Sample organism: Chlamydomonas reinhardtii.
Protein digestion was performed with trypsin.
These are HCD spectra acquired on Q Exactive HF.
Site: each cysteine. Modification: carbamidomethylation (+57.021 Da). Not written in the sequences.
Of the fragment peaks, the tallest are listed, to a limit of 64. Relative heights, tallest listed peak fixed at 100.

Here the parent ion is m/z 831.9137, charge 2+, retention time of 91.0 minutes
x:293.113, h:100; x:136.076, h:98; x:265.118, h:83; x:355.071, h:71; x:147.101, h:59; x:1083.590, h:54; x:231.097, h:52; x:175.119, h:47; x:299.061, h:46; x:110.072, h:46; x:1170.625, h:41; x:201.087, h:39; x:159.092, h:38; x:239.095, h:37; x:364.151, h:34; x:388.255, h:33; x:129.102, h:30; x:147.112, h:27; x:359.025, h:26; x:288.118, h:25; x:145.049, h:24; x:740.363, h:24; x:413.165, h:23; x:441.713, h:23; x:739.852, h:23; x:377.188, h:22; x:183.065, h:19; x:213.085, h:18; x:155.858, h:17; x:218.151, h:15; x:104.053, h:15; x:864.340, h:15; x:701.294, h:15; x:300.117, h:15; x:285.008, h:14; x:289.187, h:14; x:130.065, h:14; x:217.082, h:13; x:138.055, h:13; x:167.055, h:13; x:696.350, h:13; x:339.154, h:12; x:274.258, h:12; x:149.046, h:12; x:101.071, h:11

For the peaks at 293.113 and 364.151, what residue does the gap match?
The spacing of 71.038 matches alanine (A), whose residue mass is 71.037.

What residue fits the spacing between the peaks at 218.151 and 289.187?
Difference 71.036, in line with alanine (A) (residue mass 71.037).

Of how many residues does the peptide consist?
Peptide length = 16 residues.

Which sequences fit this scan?
  YEAESPDEAALVVAAK	confident

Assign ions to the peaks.
y1-H2O: 129.102
imm. Y: 136.076
y1: 147.112
y2: 218.151
a2: 265.118
int AES: 288.118
y3: 289.187
b2: 293.113
int SPD: 300.117
b3: 364.151
y4: 388.255
int PDEA: 413.165
y11: 1083.590
y12: 1170.625

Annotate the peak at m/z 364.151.
m/z 364.151 is due to b3, that is, the first 3 residues (YEA), charge 1+.

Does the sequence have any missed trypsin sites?
No missed cleavages.

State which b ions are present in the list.
b2 and b3.